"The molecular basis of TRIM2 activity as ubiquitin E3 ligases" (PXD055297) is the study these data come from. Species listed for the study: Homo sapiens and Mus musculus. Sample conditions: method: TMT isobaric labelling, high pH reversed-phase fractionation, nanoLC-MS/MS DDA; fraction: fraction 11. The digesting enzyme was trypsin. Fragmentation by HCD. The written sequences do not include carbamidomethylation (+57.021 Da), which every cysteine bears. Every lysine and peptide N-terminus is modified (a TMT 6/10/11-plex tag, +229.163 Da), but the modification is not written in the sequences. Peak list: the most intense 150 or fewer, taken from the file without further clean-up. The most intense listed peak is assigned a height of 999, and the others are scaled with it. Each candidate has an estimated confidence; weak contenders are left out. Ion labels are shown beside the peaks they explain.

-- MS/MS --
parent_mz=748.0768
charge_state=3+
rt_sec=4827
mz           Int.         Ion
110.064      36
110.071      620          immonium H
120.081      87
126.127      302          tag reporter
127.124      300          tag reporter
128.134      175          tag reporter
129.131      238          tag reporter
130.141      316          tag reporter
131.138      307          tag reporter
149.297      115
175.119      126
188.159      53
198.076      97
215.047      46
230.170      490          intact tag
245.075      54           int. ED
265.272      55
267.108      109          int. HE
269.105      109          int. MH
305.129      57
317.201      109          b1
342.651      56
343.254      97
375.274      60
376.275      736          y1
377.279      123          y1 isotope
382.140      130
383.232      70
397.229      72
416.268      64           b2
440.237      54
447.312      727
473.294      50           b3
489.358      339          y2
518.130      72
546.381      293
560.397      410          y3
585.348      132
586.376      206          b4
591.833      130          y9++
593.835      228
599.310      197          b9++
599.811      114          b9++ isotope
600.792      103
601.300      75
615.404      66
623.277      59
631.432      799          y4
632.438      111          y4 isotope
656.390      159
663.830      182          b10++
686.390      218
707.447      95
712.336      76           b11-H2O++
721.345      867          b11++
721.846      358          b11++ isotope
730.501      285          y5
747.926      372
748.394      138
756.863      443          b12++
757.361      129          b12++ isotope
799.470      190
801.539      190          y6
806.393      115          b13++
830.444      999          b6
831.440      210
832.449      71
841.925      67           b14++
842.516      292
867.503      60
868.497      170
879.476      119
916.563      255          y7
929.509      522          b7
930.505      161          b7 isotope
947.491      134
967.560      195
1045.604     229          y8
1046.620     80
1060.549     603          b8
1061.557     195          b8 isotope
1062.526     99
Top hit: SVGLEDVMHEDAVAALK
Posterior probability: 0.99
Formula: C92[13C]8H166N22[15N]2O31S
Monoisotopic mass: 2241.2081 Da
Cleavages seen: 15 of 16
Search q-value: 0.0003
Specificity: one end was not made by the enzyme